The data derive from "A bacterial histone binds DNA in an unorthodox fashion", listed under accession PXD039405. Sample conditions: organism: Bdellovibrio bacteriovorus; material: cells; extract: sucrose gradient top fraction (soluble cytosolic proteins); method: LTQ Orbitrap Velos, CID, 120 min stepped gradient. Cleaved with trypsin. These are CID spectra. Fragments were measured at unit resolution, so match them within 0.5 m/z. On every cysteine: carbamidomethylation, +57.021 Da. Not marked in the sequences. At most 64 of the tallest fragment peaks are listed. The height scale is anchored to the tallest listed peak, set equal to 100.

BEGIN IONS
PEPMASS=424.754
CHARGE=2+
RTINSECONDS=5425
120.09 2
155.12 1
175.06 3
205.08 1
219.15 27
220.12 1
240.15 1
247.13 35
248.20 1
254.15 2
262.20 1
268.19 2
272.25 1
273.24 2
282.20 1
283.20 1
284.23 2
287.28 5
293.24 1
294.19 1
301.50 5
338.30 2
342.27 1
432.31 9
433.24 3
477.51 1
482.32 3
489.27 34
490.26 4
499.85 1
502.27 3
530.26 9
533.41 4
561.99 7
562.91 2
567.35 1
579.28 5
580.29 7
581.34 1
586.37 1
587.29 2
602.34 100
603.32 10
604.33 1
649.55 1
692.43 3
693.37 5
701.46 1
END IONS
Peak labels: 175.06 = y1, 432.31 = y4, 489.27 = y5, 602.34 = y6, 247.13 = b2, 530.26 = b5, 587.29 = b6, 219.15 = a2, 502.27 = a5, 433.24 = y4 13C, 490.26 = y5 13C, 603.32 = y6 13C
ID: FVIGLGSR, very high
Formula: C39H65N11O10; Monoisotopic mass: 847.4916 Da; From protein: LPS biosynthesis protein WbpG (wbpG, Q6MME4); Neutral mass: 847.493 Da